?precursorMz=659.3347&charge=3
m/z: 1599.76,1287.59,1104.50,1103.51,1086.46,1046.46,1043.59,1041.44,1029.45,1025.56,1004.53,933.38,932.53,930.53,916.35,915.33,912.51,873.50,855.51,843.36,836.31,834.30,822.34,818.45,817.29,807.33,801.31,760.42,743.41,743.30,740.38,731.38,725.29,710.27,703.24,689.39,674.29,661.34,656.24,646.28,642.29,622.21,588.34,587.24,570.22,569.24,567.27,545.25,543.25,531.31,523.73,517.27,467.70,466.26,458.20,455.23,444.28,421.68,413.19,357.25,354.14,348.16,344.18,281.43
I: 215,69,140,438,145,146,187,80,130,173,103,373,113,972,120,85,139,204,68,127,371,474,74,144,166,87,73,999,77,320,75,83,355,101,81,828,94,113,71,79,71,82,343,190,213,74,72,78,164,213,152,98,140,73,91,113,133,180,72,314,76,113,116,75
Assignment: QTNNESC(+57.02)VLGLATGSSPIK
Confidence: almost certain
Elemental formula: C81H138N24O31S | Calculated mass: 1974.9681 Da | Intensity explained: 54% | Bond coverage: 12 of 18 | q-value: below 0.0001 | Protein match: Glucosamine-6-phosphate deaminase (nagB, A0A1M5J3R6) | Residues: 50-68 | Taxon: Flavobacterium johnsoniae | Neutral mass: 1974.982 Da
Assignments: 357.25 [y3], 444.28 [y4], 458.20 [b4], 531.31 [y5], 569.24 [b5-H2O], 570.22 [b5-NH3], 587.24 [b5], 588.34 [y6], 689.39 [y7], 760.42 [y8], 817.29 [b7-NH3], 834.30 [b7], 855.51 [y9-H2O], 873.50 [y9], 912.51 [y10-H2O], 916.35 [b8-NH3], 930.53 [y10], 933.38 [b8], 1043.59 [y11], 1046.46 [b9], 1086.46 [b10-NH3], 1287.59 [b12]

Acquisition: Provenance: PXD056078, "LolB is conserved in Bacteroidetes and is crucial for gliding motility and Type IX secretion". Organism(s): Flavobacterium johnsoniae. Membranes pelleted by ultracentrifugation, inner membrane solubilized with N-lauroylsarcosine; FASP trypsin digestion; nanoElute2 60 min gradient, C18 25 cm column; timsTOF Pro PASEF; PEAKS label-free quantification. The proteins had been digested by trypsin. Instrument for these spectra: timsTOF Pro.